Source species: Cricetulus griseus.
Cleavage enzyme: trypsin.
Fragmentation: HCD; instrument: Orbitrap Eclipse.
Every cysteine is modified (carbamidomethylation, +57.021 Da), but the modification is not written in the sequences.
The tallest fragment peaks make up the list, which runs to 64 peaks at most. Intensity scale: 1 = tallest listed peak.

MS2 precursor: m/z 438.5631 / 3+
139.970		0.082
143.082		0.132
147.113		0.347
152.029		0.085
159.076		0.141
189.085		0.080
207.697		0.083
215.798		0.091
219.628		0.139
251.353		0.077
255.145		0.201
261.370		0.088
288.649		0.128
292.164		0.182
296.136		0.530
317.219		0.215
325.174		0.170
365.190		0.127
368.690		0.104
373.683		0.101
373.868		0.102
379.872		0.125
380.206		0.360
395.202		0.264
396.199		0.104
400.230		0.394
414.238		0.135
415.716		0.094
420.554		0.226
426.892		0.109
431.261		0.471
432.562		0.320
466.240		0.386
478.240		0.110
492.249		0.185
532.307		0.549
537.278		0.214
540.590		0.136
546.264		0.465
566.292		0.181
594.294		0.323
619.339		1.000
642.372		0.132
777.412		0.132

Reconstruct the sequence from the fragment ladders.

The uncharged mass of the precursor at m/z 438.5631 (3+) is 1312.667 Da.

y ladder as read from the C-terminus, with water plus a proton (19.018) as the base:
y1 147.113: +128.095 = K
y3 317.219: +170.106 = tentatively A + V, or G + L/I, order unknown
y4 431.261: +114.042 = N
y5 532.307: +101.046 = T
y6 619.339: +87.032 = S
y8 777.412: +158.073 = tentatively A + S, or G + T, order unknown
Delta (MH+ - last y): 536.26 = unidentified residues

Here is the b series, read from the N-terminus and starting from a proton (1.007):
b2 159.076: +158.069 = tentatively A + S, or G + T, order unknown
b3 296.136: +137.060 = H
b4 395.202: +99.066 = V
b5 466.240: +71.038 = A
b6 537.278: +71.038 = A
b7 594.294: +57.016 = G

b 594.294 plus y 619.339 differs from the neutral mass plus two protons by 101.05 = T

That gives {158.069}HVAAGTSTN{170.106}K; these steps do not settle the rest.

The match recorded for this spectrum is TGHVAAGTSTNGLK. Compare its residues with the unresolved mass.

- TG: calculated 158.069, observed 158.069
- GL: calculated 170.106, observed 170.106
Calculated mass 1312.674 Da; observed 1312.667 Da.

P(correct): 99%
Peak assignments:
m/z 619.339: y6
m/z 532.307: y5
m/z 296.136: b3
m/z 431.261: y4
m/z 466.240: b5
m/z 380.206: y8-H2O++
m/z 147.113: y1
m/z 594.294: b7
m/z 432.562: precursor-H2O+++
m/z 395.202: b4
m/z 317.219: y3
m/z 537.278: b6
m/z 159.076: b2
m/z 414.238: y4-NH3
m/z 143.082: int AA
m/z 777.412: y8
m/z 288.649: b7-H2O++
m/z 365.190: int GHVA
m/z 415.716: y9-H2O++
m/z 189.085: int TS